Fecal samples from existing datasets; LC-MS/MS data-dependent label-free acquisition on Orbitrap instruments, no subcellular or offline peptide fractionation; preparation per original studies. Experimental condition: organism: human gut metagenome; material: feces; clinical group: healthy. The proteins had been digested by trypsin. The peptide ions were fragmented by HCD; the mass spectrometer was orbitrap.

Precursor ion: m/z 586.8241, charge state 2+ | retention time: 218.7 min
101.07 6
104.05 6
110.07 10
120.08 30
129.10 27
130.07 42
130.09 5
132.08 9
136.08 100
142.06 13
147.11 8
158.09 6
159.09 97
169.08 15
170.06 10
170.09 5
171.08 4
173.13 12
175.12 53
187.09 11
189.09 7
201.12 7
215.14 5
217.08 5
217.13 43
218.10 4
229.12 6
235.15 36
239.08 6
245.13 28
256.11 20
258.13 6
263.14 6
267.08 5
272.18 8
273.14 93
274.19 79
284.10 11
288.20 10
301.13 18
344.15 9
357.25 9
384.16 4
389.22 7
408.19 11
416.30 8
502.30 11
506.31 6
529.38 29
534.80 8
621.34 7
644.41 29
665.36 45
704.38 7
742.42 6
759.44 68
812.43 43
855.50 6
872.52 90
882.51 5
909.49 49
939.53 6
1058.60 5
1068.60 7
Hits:
1) NWLDDLKLR, 99%
Modifications: none | Chemical formula: C53H85N15O15 | Precursor error: -1.1 ppm | Backbone bonds with an ion: 8 of 8 | Stretches of unproven order: none
Peak assignments: 175.12: y1 | 288.20: y2 | 416.30: y3 | 529.38: y4 | 644.41: y5 | 759.44: y6 | 872.52: y7 | 1058.60: y8 | 301.13: b2 | 158.09: y1-NH3 | 742.42: y6-NH3 | 855.50: y7-NH3 | 284.10: b2-NH3 | 273.14: a2 | 344.15: internal LDD | 159.09: immonium W